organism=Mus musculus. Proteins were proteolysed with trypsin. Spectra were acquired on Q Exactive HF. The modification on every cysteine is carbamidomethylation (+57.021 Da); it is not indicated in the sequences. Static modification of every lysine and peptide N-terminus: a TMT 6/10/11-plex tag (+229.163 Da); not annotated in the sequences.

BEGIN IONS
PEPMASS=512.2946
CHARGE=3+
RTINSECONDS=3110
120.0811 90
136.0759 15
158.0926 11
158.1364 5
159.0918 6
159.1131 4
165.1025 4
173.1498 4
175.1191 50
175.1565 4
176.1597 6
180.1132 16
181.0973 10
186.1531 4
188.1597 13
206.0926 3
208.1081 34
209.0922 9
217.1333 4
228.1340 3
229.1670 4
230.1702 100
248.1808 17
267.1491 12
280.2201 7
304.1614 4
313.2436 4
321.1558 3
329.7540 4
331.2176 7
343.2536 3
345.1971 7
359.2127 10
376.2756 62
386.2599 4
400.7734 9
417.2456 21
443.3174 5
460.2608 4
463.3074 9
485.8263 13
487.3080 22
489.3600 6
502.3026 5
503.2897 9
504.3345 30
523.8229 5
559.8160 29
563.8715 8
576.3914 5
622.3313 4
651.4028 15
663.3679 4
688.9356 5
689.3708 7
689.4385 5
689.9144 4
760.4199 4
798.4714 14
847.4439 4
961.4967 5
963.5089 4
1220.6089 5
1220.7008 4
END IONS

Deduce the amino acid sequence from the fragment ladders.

At charge 3+, a precursor m/z of 512.2946 gives a neutral mass of 1533.862 Da.

y series, C-terminal end first, starting from the mass of water plus a proton (19.018):
y1 175.1191: +156.1013 = R
y2 304.1614: +129.0423 = E
y3 417.2456: +113.0842 = L/I
Intact peptide (MH+) less the final y ion: 1117.62 = a gap of unknown composition

b ladder (N-terminus first), start = proton (1.007):
b1 359.2127: +358.2054 = E with the terminal +229.16
b2 460.2608: +101.0481 = T

Joining the ladders at b 460.2608 and y 417.2456: 658.37 = a gap of unknown composition

Reading, N- to C-terminus: ET(658.37 Da)LER (unresolved stretches are given as masses). Each L may be isoleucine.

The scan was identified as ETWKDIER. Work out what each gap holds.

The gap of 658.37 is WK(+229.16)D, calculated 658.364.
Peptide mass: 1533.856 Da (calculated).

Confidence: secure, 99%
Assigned peaks: y1-NH3 158.0926; imm(W) 159.0918; y1 175.1191; intact tag 230.1702; y2 304.1614; a1 331.2176; b1 359.2127; y3 417.2456; b2 460.2608; b4++ 502.3026; b5++ 559.8160